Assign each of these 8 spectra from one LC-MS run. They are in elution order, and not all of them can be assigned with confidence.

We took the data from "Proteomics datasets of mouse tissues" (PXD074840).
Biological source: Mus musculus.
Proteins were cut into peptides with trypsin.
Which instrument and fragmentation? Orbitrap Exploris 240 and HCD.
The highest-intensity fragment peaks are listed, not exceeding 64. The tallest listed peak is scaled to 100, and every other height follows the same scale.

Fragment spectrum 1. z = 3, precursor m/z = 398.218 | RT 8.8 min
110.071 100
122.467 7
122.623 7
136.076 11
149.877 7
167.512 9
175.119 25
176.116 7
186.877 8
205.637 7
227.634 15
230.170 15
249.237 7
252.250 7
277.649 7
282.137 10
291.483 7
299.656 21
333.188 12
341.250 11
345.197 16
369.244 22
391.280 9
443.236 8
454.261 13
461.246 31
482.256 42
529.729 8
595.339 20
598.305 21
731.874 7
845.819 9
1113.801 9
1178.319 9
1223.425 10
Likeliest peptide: [TMT6plex]-DHLHQTGR
Confidence: firm
Other candidates: nothing close
Matched intensity: 61% | Source protein: Nicotinamide/nicotinic acid mononucleotide adenylyltransferase 3 (Nmnat3, Q99JR6)
Interpreted peaks:
y1: 175.119
y3: 333.188
y4: 461.246
y5: 598.305
y5++: 299.656
b1: 345.197
b2: 482.256
b3: 595.339
y4-H2O: 443.236
a2: 454.261
imm. H: 110.071
tag ion: 230.170

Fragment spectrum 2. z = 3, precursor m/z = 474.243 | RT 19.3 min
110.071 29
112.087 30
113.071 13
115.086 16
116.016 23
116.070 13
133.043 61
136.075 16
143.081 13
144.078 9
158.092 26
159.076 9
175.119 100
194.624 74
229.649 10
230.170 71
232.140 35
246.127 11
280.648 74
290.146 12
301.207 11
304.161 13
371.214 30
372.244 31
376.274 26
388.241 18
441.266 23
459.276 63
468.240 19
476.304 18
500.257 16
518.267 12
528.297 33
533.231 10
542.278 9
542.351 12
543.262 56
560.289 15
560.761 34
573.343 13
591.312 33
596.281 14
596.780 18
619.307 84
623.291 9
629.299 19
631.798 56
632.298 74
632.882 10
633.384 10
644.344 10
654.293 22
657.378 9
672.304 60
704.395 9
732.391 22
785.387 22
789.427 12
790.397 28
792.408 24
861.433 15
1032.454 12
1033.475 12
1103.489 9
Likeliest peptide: [TMT6plex]-AASC[Carbamidomethyl]LEGDRGR
Confidence: firm
Other candidates: nothing close
Matched intensity: 63%
Interpreted peaks:
y1: 175.119
y2: 232.140
y3: 388.241
y3++: 194.624
y5: 560.289
y5++: 280.648
y10++: 560.761
b1: 301.207
b2: 372.244
b3: 459.276
b4: 619.307
b5: 732.391
b6: 861.433
b8: 1033.475
y1-NH3: 158.092
y3-NH3: 371.214
y5-H2O: 542.278
y5-NH3: 543.262
y6-NH3: 672.304
y7-NH3: 785.387
y9-NH3: 1032.454
y10-NH3: 1103.489
b3-H2O: 441.266
a4: 591.312
a5: 704.395
precursor-H2O+++: 468.240
internal-AS: 159.076
imm. R-NH3: 112.087
imm. C(cam): 133.043
tag ion: 230.170

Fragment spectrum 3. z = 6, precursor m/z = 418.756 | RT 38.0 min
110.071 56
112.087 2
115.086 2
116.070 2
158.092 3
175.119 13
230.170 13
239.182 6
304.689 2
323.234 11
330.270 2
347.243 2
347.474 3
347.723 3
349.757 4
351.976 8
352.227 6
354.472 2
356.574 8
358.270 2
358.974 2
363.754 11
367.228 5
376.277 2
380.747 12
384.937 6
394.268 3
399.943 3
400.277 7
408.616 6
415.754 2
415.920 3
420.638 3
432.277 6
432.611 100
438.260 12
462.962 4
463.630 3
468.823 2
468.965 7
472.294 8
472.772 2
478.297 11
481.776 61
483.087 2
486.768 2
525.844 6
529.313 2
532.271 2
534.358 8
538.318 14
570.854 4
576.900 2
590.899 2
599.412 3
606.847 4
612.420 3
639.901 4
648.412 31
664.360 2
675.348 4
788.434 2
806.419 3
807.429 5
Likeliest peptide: [TMT6plex]-RK[TMT6plex]PLNIDHLSDDK[TMT6plex]LR
Confidence: firm
Other candidates: nothing close
Matched intensity: 75% | Source protein: Troponin T, fast skeletal muscle (Tnnt3, Q9QZ47)
Interpreted peaks:
y1: 175.119
y3++: 323.234
y4++: 380.747
y5++: 438.260
y6++: 481.776
y7++: 538.318
y8++: 606.847
y9++: 664.360
b5++: 534.358
b5+++: 356.574
b6++: 590.899
b6+++: 394.268
b7++: 648.412
b7+++: 432.611
b8+++: 478.297
y1-NH3: 158.092
y6-H2O++: 472.772
y7-H2O++: 529.313
b2-NH3++: 363.754
b4-NH3++: 468.823
b5-NH3++: 525.844
b7-NH3++: 639.901
precursor-H2O^6: 415.754
precursor-NH3^6: 415.920
internal-SDDK[TMT6plex]: 675.348
imm. H: 110.071
imm. R-NH3: 112.087
tag ion: 230.170

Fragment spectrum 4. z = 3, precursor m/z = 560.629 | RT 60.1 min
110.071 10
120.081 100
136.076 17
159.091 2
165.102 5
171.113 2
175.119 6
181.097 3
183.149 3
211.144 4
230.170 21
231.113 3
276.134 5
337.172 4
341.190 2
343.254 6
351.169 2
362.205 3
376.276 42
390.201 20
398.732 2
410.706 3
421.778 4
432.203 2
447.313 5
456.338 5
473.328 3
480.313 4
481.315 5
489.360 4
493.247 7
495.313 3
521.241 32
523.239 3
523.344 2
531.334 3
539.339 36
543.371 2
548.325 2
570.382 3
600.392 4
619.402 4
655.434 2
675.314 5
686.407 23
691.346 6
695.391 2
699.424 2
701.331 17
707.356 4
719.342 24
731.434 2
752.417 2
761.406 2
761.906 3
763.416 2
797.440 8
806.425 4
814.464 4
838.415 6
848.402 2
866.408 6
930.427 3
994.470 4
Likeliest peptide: [TMT6plex]-C[Carbamidomethyl]MPTFQFYK[TMT6plex]
Confidence: firm
Other candidates: nothing close
Matched intensity: 72% | Source protein: Thioredoxin (Txn, P10639)
Interpreted peaks:
y1: 376.276
y2: 539.339
y3: 686.407
y4: 814.464
b1: 390.201
b2: 521.241
b4: 719.342
b5: 866.408
b6: 994.470
y4-NH3: 797.440
b4-H2O: 701.331
b5-H2O: 848.402
a1: 362.205
a2: 493.247
a4: 691.346
a5: 838.415
internal-FQ: 276.134
imm. F: 120.081
imm. Y: 136.076
tag ion: 230.170

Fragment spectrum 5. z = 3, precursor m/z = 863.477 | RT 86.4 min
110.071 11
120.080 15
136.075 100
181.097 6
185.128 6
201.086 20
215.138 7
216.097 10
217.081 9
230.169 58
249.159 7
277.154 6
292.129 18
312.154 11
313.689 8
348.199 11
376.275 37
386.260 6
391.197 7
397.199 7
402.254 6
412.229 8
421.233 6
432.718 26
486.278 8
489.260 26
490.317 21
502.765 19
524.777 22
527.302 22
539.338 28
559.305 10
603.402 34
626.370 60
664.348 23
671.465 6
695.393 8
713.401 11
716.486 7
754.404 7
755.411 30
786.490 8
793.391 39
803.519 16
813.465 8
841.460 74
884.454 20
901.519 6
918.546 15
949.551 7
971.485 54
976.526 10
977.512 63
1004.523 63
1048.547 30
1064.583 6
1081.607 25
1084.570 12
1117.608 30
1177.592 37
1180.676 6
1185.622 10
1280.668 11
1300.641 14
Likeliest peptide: [TMT6plex]-APEVSQYIYQVYDSILK[TMT6plex]N
Confidence: good
Other candidates: nothing close
Matched intensity: 47% | Source protein: AP-2 complex subunit beta (Ap2b1, Q9DBG3)
Interpreted peaks:
y2: 490.317
y3: 603.402
y4: 716.486
y5: 803.519
y6: 918.546
y7: 1081.607
y8: 1180.676
b3: 527.302
b4: 626.370
b5: 713.401
b6: 841.460
b7: 1004.523
b8: 1117.608
b9: 1280.668
y5-NH3: 786.490
y6-NH3: 901.519
y7-NH3: 1064.583
b5-H2O: 695.393
a6: 813.465
a7: 976.526
internal-YQV: 391.197
internal-SILK[TMT6plex]: 671.465
imm. Y: 136.075
tag ion: 230.169
Probable co-eluting peptide: [TMT6plex]-TAFDEAIAELDTLSEESYK[TMT6plex], charge 3, m/z 864.11; its peaks: y1 376.275, b2 402.254, y2 539.338, b4 664.348, y4 755.411, b5 793.391, y5 884.454, y6 971.485, b7 977.512, b8 1048.547, y7 1084.570, b9 1177.592, y8 1185.622, y9 1300.641

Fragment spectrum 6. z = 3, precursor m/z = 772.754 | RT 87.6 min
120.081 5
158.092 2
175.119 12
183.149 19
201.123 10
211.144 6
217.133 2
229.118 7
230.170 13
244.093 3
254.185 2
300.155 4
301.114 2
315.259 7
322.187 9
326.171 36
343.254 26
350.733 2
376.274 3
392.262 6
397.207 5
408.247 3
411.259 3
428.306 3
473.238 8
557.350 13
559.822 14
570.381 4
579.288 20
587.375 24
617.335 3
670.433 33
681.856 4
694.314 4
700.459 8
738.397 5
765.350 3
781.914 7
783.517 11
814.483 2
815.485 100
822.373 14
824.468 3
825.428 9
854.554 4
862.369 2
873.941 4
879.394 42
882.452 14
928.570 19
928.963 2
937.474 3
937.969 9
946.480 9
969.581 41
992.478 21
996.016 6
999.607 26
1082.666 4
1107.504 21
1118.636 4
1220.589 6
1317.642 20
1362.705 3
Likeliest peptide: [TMT6plex]-LPFLDIAPLDIGGADQEFR
Confidence: firm
Other candidates: nothing close
Matched intensity: 68% | Source protein: Collagen alpha-2(I) chain (Col1a2, Q01149)
Interpreted peaks:
y1: 175.119
y2: 322.187
y4: 579.288
y5: 694.314
y6: 765.350
y7: 822.373
y8: 879.394
y9: 992.478
y10: 1107.504
y11: 1220.589
y12: 1317.642
b1: 343.254
b3: 587.375
b4: 700.459
b5: 815.485
b6: 928.570
b7: 999.607
y1-NH3: 158.092
y8-NH3: 862.369
a1: 315.259
internal-PL-CO: 183.149
internal-LD-CO: 201.123
internal-PL: 211.144
internal-LD: 229.118
internal-DQ: 244.093
internal-DIA: 300.155
internal-GGAD: 301.114
internal-PLD: 326.171
internal-DIAP: 397.207
internal-PFLD: 473.238
imm. F: 120.081
tag ion: 230.170

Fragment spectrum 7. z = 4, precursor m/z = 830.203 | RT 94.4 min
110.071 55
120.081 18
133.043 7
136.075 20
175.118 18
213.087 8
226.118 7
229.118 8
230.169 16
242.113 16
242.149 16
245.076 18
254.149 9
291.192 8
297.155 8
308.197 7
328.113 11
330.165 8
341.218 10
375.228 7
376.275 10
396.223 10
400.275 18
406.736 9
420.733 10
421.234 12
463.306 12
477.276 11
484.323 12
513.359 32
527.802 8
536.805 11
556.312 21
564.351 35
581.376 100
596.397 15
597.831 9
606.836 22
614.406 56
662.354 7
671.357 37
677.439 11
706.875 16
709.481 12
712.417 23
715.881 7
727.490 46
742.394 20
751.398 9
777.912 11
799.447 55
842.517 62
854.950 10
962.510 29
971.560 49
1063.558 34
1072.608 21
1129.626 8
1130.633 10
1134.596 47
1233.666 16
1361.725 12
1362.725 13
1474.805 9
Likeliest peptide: [TMT6plex]-AVLTIDETGTEAAAATVLQVATYSMPPIVR
Confidence: firm
Other candidates: nothing close
Matched intensity: 67% | Source protein: Alpha-1-antitrypsin 1-4 (Serpina1d, Q00897)
Interpreted peaks:
y1: 175.118
y4: 484.323
y5: 581.376
y5++: 291.192
y6: 712.417
y7: 799.447
y8: 962.510
y9: 1063.558
y10: 1134.596
y11: 1233.666
y12: 1361.725
y13: 1474.805
b2: 400.275
b3: 513.359
b4: 614.406
b5: 727.490
b6: 842.517
b7: 971.560
b8: 1072.608
b9: 1129.626
y5-NH3: 564.351
b4-H2O: 596.397
b5-H2O: 709.481
internal-ID: 229.118
internal-LQ: 242.149
internal-DE: 245.076
internal-PPI: 308.197
internal-TID: 330.165
internal-VLQ: 341.218
imm. Y: 136.075
tag ion: 230.169
b9 iso1: 1130.633
y12 iso1: 1362.725

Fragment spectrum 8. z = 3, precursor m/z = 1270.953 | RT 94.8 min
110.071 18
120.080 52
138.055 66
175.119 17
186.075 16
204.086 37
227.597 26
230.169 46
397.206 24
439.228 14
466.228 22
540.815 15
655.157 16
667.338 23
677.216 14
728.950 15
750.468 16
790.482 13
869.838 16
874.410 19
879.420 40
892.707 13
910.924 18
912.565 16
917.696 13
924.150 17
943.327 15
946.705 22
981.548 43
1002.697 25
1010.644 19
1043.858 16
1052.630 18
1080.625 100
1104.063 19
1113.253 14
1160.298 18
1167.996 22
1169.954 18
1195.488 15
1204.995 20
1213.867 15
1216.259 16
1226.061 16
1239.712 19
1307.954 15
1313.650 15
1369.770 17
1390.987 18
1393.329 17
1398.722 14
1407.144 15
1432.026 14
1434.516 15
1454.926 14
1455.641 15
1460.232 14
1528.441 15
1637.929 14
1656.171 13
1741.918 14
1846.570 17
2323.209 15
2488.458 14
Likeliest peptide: [TMT6plex]-TPPLGSAQVPLADC[Carbamidomethyl]VLTFLAMEC[Carbamidomethyl]AC[Carbamidomethyl]PDIDTYR
Confidence: tentative
Other candidates: nothing close
Interpreted peaks:
y1: 175.119
y3: 439.228
y5: 667.338
y7: 879.420
y19++: 1167.996
b8: 981.548
b9: 1080.625
y24-NH3++: 1407.144
a9: 1052.630
internal-PLAD: 397.206
imm. F: 120.080
tag ion: 230.169